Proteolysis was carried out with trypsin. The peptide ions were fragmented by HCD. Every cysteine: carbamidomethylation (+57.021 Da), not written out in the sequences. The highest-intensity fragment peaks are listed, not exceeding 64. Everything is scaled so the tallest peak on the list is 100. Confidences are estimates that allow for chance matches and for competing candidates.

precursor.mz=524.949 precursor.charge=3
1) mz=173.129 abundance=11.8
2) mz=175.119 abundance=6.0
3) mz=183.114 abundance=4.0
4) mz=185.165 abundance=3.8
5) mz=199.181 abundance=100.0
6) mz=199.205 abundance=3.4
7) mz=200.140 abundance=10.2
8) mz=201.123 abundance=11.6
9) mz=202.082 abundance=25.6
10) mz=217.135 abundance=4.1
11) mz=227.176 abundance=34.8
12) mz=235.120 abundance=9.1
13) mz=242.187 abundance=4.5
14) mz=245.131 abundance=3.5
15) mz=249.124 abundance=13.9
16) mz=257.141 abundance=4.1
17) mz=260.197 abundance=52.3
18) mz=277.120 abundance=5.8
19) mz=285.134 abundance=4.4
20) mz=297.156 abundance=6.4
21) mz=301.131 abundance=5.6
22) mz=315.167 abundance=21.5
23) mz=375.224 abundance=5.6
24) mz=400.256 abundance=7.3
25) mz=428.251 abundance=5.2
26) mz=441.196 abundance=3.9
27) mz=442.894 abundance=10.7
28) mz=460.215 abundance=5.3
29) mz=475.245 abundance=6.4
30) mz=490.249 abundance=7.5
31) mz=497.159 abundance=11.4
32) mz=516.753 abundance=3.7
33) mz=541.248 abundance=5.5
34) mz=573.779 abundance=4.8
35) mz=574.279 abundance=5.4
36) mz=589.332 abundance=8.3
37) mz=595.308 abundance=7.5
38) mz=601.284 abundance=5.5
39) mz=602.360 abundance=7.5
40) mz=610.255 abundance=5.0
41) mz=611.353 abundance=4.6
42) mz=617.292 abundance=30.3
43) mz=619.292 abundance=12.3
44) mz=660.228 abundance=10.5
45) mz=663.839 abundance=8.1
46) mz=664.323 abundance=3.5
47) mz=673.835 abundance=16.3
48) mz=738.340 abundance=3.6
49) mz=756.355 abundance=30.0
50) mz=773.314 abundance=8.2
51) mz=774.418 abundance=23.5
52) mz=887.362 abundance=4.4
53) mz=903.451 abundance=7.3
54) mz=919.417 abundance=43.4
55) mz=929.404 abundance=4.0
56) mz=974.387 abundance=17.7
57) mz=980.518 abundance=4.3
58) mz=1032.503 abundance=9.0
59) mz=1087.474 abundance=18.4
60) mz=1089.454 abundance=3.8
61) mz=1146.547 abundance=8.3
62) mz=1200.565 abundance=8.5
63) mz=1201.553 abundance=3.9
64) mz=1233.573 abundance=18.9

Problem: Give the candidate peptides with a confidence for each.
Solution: ILISNIYHEDDLK
Confidence in the match: 99%

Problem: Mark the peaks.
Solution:
mz,ion
173.129,int. IS-CO
183.114,int. IS-H2O
199.181,a2
201.123,int. IS
202.082,int. SN
227.176,b2
242.187,y2-H2O
260.197,y2
297.156,int. ISN-H2O
301.131,int. YH
315.167,int. ISN
375.224,y3
428.251,int. LISN
460.215,y7++
490.249,y4
516.753,y8++
573.779,y9++
574.279,y9++ 13C
601.284,y5-H2O
617.292,y10++
619.292,y5
673.835,y11++
738.340,y6-H2O
756.355,y6
919.417,y7
1032.503,y8
1146.547,y9
1233.573,y10

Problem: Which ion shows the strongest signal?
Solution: mz=199.181; ion=a2; description=the first 2 residues (IL), charge 1+, minus CO

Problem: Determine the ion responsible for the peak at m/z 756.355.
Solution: m/z 756.355 = y6; the last 6 residues (HEDDLK), charge 1+.